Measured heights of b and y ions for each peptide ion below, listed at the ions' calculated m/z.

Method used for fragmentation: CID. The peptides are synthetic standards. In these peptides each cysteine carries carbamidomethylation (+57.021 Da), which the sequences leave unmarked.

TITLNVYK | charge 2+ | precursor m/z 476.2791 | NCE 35
147.113	1	y1
215.139	22	b2
262.147	1	y4++
310.176	2	y2
316.187	3	b3
369.213	1	y6++
409.245	1	y3
429.271	1	b4
523.287	2	y4
543.314	1	b5
636.372	4	y5
642.382	1	b6
737.419	100	y6
805.445	1	b7
850.503	1	y7

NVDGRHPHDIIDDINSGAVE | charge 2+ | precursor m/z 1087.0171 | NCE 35
329.146	1	b3
375.187	1	y4
386.167	1	b4
462.219	2	y5
542.268	13	b5
571.279	3	b10++
576.262	4	y6
627.821	3	b11++
679.327	21	b6
685.334	5	b12++
689.346	7	y7
699.331	1	y13++
742.847	19	b13++
776.380	2	b7
799.390	20	b14++
804.373	5	y8
816.387	1	y15++
856.411	19	b15++
894.437	1	y16++
899.927	10	b16++
913.439	23	b8
919.400	14	y9
922.948	68	y17++
928.438	14	b17++
963.956	100	b18++
980.461	11	y18++
1013.490	62	b19++
1028.466	40	b9
1029.996	4	y19++
1032.484	5	y10

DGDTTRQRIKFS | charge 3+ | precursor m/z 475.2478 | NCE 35
173.056	12	b2
191.110	1	y3++
253.118	21	y2
288.083	14	b3
381.213	8	y3
387.672	7	b7++
389.130	10	b4
467.783	3	y7++
490.178	2	b5
494.297	4	y4
518.307	12	y8++
522.265	9	b9++
568.830	85	y9++
586.313	100	b10++
626.344	51	y10++
646.279	40	b6
654.855	28	y11++
659.847	48	b11++
774.338	2	b7
778.457	2	y6
930.439	1	b8
934.558	1	y7
1043.523	1	b9
1136.653	1	y9

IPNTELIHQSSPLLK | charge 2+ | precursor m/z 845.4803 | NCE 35
260.197	3	y2
325.187	1	b3
373.281	1	y3
426.235	2	b4
455.261	2	y8++
470.334	21	y4
523.785	1	b9++
555.277	12	b5
557.366	9	y5
567.301	1	b10++
568.345	2	y10++
610.817	3	b11++
644.398	17	y6
659.344	8	b12++
668.361	19	b6
683.390	10	y12++
715.886	24	b13++
740.412	31	y13++
772.428	33	b14++
772.456	33	y7
781.445	22	b7
788.938	100	y14++
909.515	64	y8
918.504	16	b8
1022.599	27	y9
1046.563	15	b9
1133.595	8	b10
1135.683	24	y10
1220.627	20	b11
1264.726	10	y11
1317.680	3	b12
1365.774	7	y12
1430.764	8	b13
1479.817	9	y13
1543.848	8	b14
1576.869	1	y14

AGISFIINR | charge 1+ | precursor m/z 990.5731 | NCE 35
289.162	5	y2
329.182	9	b4
402.246	19	y3
476.250	74	b5
515.330	16	y4
589.334	100	b6
662.398	35	y5
702.419	19	b7
749.430	23	y6
816.461	11	b8
862.515	17	y7
919.536	9	y8

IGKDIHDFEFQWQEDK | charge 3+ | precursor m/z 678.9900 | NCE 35
196.095	1	y3++
260.124	6	y4++
262.140	14	y2
264.163	1	b5++
299.208	3	b3
332.692	18	b6++
353.164	3	y5++
390.206	34	b7++
391.182	9	y3
414.235	33	b4
417.193	5	y6++
463.740	23	b8++
490.727	16	y7++
519.241	38	y4
527.319	16	b5
528.261	80	b9++
555.249	9	y8++
601.796	78	b10++
628.783	14	y9++
664.378	56	b6
665.825	61	b11++
686.296	6	y10++
705.320	79	y5
754.826	26	y11++
758.865	38	b12++
779.405	22	b7
811.368	100	y12++
822.894	34	b13++
833.379	45	y6
868.881	41	y13++
887.415	58	b14++
926.473	9	b8
932.929	34	y14++
944.929	27	b15++
961.439	97	y15++
980.447	63	y7
1055.516	18	b9
1109.490	32	y8
1202.584	9	b10
1256.558	19	y9
1330.643	7	b11
1371.585	13	y10
1508.644	1	y11
1516.722	2	b12
1644.781	1	b13